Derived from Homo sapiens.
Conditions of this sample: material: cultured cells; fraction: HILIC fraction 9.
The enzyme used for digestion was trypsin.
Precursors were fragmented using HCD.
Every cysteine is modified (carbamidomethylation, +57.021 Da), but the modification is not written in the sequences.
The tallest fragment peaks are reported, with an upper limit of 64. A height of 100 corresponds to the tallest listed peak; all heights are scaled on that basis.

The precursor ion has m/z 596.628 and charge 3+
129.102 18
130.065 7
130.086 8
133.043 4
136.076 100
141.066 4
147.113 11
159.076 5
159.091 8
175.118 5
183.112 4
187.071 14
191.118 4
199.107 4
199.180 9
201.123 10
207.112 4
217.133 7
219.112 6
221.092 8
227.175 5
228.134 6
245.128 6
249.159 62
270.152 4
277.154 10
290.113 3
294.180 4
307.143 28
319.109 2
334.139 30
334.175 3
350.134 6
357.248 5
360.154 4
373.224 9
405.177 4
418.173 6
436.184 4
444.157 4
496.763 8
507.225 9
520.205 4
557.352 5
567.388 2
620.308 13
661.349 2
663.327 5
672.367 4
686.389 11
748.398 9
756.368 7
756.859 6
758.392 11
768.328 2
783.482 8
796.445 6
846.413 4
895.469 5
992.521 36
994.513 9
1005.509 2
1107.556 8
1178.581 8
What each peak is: 147.113 = y1; 307.143 = y2; 436.184 = y3; 507.225 = y4; 620.308 = y5; 748.398 = y6; 895.469 = y7; 992.521 = y8; 496.763 = y8++; 1107.556 = y9; 1178.581 = y10; 663.327 = y11++; 756.368 = y13++; 277.154 = b2; 334.175 = b3; 129.102 = y1-H2O; 130.086 = y1-NH3; 290.113 = y2-NH3; 418.173 = y3-H2O; 249.159 = a2; 159.076 = internal GE-CO; 187.071 = internal GE; 191.118 = internal FA-CO; 217.133 = internal PF-CO; 219.112 = internal FA; 221.092 = internal YG; 245.128 = internal PF; 334.139 = internal GEF; 350.134 = internal YGE; 360.154 = internal DPF; 373.224 = internal PFK; 405.177 = internal GEFA; 686.389 = internal PFKLAE; 133.043 = C(cam) immonium; 136.076 = Y immonium
First choice: LYGEFADPFKLAECK (prob. 99%)
Theoretical neutral mass: 1786.8600 Da
Bonds covered: 13 of 14
Protein match: Nuclear pore complex protein Nup155 (NUP155, O75694)
Position in protein: 1188-1202
Taxon: Homo sapiens
Neutral mass: 1786.862 Da
Stretches of unproven order: L1-Y2